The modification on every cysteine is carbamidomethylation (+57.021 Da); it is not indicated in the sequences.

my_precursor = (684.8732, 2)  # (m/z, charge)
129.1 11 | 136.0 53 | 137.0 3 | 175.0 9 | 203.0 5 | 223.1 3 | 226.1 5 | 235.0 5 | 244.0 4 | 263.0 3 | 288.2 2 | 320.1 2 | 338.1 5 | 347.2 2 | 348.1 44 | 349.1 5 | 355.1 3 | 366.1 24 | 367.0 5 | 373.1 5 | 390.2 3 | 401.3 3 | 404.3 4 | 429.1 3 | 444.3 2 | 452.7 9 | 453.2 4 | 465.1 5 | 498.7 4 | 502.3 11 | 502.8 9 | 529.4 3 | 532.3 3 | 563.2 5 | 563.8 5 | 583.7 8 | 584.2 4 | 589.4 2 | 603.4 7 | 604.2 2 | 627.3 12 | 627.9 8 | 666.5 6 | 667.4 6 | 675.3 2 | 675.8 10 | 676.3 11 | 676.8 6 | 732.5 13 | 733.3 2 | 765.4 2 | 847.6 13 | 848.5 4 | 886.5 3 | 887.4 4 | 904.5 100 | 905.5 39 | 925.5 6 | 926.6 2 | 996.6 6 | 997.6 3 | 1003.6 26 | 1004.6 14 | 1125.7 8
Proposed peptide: DKEACVHKILR
Probability: 0.90
Mods: only the fixed ones
Calculated monoisotopic mass: 1367.7344 Da
Explained intensity: 15%
Backbone bonds with an ion: 9 of 10
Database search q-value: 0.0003
Source protein: Serotransferrin (TF, P02787)
Protein positions: 611-621
Measured neutral mass: 1367.732 Da
Ions assigned: 175.0 = y1, 288.2 = y2, 401.3 = y3, 529.4 = y4, 666.5 = y5, 925.5 = y7, 996.6 = y8, 1125.7 = y9, 627.3 = y10 2+, 244.0 = b2, 373.1 = b3, 444.3 = b4, 226.1 = b2-H2O, 355.1 = b3-H2O, 675.8 = p-H2O 2+, 926.6 = y7 M+1, 997.6 = y8 M+1

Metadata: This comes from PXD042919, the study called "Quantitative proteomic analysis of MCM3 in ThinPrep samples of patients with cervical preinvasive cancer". The sample material stems from Homo sapiens. Peptides were generated by digestion with trypsin. Fragment m/z values are accurate only to about 0.5.